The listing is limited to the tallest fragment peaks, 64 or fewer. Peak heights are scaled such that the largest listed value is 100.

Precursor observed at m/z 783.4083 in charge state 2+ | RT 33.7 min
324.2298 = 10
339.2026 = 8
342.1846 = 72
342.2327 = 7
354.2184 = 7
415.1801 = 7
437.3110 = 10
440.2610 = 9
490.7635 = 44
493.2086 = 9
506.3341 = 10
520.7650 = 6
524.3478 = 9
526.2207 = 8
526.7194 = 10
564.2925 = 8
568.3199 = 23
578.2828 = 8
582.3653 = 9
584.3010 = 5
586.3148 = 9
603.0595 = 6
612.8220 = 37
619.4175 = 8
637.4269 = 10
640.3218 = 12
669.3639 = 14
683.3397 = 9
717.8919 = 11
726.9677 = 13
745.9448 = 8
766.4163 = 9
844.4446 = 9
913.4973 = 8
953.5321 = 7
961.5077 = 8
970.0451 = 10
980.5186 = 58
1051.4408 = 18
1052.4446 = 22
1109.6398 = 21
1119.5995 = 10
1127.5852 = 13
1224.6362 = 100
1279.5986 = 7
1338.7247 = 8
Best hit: MPLPFPSLDGAPPAR (very high)
Mods: none; Chemical formula: C72H112N18O19S; Intensity explained: 54%; Bonds covered: 7 of 14; From protein: ATP-dependent helicase HrpA (hrpA, Q1D7J3); Stretches of unproven order: P6-D9, G10-A11, P12-R15
Fragment ions: y12 at 1224.64, b3 at 342.18, y10 at 980.52, y10++ at 490.76, y12++ at 612.82, y6 at 568.32, y13++ at 669.36, y11 at 1127.59, y14++ at 717.89, y4 at 440.26, y11++ at 564.29

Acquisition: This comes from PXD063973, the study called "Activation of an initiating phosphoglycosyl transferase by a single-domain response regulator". The sample is from Myxococcus xanthus DK 1622. Recorded for this sample: strain: DK1622 background; material: cells. Protease used: trypsin. Spectra were acquired by HCD fragmentation; the instrument was Orbitrap Exploris 480.